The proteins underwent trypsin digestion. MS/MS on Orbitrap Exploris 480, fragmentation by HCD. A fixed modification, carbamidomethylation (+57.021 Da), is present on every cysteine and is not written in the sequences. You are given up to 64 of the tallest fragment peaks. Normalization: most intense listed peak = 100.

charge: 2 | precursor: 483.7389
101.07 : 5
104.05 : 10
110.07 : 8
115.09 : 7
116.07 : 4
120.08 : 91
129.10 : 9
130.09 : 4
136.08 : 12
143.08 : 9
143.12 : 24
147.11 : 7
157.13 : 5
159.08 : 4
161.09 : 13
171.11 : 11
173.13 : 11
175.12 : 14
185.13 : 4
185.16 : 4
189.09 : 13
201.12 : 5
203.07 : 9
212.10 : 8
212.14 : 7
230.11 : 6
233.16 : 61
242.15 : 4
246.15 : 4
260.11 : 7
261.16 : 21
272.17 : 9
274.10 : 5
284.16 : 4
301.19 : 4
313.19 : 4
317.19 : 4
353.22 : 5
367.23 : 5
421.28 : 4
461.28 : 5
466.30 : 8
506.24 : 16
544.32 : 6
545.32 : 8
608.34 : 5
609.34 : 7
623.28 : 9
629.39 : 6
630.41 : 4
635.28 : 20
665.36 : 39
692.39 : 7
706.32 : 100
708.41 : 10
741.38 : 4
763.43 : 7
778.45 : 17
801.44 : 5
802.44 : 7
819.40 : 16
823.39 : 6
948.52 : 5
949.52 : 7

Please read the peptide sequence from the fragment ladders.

In neutral form, the 2+ precursor at m/z 483.7389 has a mass of 965.463 Da.

y series (read from the C-terminus; start 19.018, water plus a proton):
y1 175.12: +156.10 = R
y 506.24: +331.12 = a gap, not read here
y 635.28: +129.04 = E
y 706.32: +71.04 = A
y 819.40: +113.08 = L/I
From the last y ion to the intact peptide (MH+): 147.07 = F

So far the sequence reads FLAE(331.12 Da)R, with masses in place of the unread parts. L is written for L/I.

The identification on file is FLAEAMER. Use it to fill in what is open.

The gap of 331.12 is AME, calculated 331.120.
Total: 965.464 Da calculated, 965.463 Da from the precursor.

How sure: 99%
Peak assignments:
* 706.32 = y6
* 120.08 = immonium F
* 233.16 = a2
* 261.16 = b2
* 635.28 = y5
* 819.40 = y7
* 506.24 = y4
* 175.12 = y1
* 104.05 = immonium M
* 157.13 = internal LA-28
* 185.13 = internal LA